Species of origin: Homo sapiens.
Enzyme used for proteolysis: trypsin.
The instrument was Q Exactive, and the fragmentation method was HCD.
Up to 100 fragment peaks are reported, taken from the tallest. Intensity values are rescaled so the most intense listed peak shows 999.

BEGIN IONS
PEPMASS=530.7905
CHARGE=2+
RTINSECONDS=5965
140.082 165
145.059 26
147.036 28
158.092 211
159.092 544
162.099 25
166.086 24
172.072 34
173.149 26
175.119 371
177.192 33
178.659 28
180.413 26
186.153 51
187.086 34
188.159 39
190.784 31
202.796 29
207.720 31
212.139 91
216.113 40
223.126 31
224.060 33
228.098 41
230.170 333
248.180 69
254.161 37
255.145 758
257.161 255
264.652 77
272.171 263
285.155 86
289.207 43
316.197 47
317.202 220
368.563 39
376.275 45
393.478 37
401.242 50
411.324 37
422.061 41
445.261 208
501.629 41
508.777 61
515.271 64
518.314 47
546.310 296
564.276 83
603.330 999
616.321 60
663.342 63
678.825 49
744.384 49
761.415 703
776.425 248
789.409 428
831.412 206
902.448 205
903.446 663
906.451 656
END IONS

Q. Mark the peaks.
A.
y(1) +R	175.119
y(2) +P	272.171
y(4) +GW	515.271
y(5) +T	616.321
y(6) +Q	744.384
b(1) +[TMT6plex]-S	317.202
b(2) +Q	445.261
b(3) +T	546.310
b(4) +G	603.330
b(5) +W	789.409
y(1)-NH3	158.092
y(2)-H2O	254.161
y(2)-NH3	255.145
a(1)	289.207
a(3)	518.314
a(5)	761.415
imm W	159.092
intact tag	230.170

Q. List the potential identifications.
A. [TMT6plex]-SQTGWPR (confident, 99%)

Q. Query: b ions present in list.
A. b1, b2, b3, b4 and b5.

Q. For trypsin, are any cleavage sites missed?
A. Count: 0.

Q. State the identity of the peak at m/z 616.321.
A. Ion: y(5). m/z: 616.321. Corresponds to the last 5 residues (TGWPR), charge 1+.

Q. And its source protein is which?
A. Cleavage and polyadenylation specificity factor subunit 5 (NUDT21, O43809), residues 9 to 15.